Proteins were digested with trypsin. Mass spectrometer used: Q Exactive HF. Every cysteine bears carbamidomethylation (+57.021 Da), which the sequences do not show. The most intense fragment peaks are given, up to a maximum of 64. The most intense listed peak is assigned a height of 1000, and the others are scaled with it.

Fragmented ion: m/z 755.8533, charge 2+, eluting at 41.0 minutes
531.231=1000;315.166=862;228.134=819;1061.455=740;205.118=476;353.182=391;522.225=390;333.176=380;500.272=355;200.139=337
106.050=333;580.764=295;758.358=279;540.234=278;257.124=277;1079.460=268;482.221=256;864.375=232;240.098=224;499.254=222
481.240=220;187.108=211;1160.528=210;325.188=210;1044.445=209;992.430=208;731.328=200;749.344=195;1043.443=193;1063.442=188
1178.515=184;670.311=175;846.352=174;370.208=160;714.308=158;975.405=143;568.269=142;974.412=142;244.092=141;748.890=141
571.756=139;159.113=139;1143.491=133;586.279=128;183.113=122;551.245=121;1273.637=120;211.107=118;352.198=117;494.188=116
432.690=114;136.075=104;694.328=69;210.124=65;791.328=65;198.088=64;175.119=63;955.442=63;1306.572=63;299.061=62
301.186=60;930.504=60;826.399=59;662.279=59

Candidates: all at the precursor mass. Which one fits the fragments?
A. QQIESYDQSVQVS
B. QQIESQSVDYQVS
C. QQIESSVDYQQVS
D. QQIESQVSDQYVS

The answer is A, QQIESYDQSVQVS.

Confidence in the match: firm, 99%
Labelled peaks: {"y3-H2O": 315.17, "internal-VQ": 228.13, "b9-H2O": 1061.46, "y2": 205.12, "b3-NH3": 353.18, "y3": 333.18, "internal-VQ-CO": 200.14, "y1": 106.05, "b2": 257.12, "b9": 1079.46, "b4-NH3": 482.22, "b7": 864.38, "b2-NH3": 240.10, "b4": 499.25, "b4-H2O": 481.24, "y2-H2O": 187.11, "b10-H2O": 1160.53, "b8": 992.43, "b6-H2O": 731.33, "b6": 749.34, "b7-H2O": 846.35, "b3": 370.21, "b8-NH3": 975.41, "b5-H2O": 568.27, "b8-H2O": 974.41, "internal-DQ": 244.09, "b5": 586.28, "b3-H2O": 352.20, "internal-SYDQ": 494.19, "imm Y": 136.08, "b11": 1306.57}